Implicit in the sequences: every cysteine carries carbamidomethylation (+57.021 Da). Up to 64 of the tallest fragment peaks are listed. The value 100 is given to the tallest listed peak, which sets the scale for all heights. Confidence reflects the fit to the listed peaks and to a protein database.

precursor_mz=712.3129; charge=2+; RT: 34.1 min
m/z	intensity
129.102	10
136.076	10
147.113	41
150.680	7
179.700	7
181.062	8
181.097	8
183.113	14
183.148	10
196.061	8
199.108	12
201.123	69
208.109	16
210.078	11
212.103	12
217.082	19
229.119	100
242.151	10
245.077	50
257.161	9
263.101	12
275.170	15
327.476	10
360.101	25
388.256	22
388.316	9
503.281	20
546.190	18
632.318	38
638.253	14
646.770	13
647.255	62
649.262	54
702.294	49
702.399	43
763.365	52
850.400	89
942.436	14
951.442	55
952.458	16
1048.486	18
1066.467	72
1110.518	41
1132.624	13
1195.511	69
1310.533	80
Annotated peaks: 129.102 is y1-H2O; 147.113 is y1; 201.123 is a2; 217.082 is DT internal; 229.119 is b2; 242.151 is LQ internal; 245.077 is DE internal; 257.161 is y2-H2O; 275.170 is y2; 360.101 is DED internal; 388.256 is y3; 503.281 is y4; 632.318 is y5; 646.770 is y11-H2O 2+; 647.255 is y11-NH3 2+; 763.365 is y6; 850.400 is y7; 951.442 is y8; 1066.467 is y9; 1195.511 is y10; 1310.533 is y11
Match: IDEDTSMEDLQK
Chance of being right: 90%
Alternative assignments: none
Theoretical neutral mass: 1422.6184 Da
Share of listed intensity explained: 68%
Protein's organism: Homo sapiens
Precursor neutral mass: 1422.611 Da

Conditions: The sample analysed here came from Homo sapiens. Fragmentation | HCD.